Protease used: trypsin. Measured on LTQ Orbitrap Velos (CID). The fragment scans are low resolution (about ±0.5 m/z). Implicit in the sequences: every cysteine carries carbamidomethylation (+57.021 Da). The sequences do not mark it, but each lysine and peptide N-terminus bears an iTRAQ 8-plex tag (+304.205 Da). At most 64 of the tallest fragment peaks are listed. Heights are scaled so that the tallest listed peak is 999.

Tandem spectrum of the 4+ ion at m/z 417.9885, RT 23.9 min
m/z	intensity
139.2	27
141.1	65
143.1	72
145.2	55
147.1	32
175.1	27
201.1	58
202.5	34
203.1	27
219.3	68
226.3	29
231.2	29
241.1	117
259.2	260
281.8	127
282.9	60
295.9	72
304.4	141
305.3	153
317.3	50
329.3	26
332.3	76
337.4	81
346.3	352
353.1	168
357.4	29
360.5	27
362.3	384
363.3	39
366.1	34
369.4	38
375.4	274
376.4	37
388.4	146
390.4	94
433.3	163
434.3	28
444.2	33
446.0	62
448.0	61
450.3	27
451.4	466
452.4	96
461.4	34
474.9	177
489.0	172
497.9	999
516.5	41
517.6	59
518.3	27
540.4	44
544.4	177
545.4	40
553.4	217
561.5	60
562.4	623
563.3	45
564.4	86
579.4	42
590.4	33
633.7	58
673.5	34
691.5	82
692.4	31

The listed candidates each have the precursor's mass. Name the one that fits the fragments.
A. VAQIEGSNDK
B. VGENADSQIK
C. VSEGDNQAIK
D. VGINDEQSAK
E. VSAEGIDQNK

B
Matched b and y ions stand at 4 for A, 12 for B, 5 for C, 7 for D and 7 for E.

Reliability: almost certain
Assigned peaks: 451.4 is y1 | 564.4 is y2 | 390.4 is y4 2+ | 461.4 is b2 | 590.4 is b3 | 388.4 is b5 2+ | 553.4 is b8 2+ | 544.4 is b8-H2O 2+ | 562.4 is a3 | 433.3 is a2 or y1-H2O | 452.4 is y1 13C